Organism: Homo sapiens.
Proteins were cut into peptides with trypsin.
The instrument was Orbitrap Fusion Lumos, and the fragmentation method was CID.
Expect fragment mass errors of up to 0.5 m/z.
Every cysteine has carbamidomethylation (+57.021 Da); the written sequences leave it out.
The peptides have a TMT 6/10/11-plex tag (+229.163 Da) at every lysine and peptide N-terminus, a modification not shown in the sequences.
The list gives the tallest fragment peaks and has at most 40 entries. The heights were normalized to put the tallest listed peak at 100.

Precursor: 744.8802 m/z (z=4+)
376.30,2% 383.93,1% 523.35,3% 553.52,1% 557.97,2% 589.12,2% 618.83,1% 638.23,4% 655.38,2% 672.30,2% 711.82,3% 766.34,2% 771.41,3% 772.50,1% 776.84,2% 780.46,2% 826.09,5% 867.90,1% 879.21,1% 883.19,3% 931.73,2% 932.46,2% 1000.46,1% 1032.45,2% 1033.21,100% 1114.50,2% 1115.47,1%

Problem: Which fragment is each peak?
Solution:
376.30 y1 +K
523.35 y2 +F
638.23 y3 +D
766.34 y4 +Q
826.09 y12++
672.30 b4
771.41 b5 +V
1114.50 b8 +NDN
772.50 b5 isotope
1115.47 b8 isotope

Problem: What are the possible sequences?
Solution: TDLLVNDNPDPAPLS(+79.97)PELQDFK
Confidence: 0.99
Other contenders: none close

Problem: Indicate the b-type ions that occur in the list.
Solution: b4, b5 and b8.

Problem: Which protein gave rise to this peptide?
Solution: Zinc finger transcription factor Trps1 (TRPS1, Q9UHF7), residues 202 to 223.

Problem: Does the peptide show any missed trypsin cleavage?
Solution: Zero.

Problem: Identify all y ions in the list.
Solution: y1, y2, y3, y4 and y12.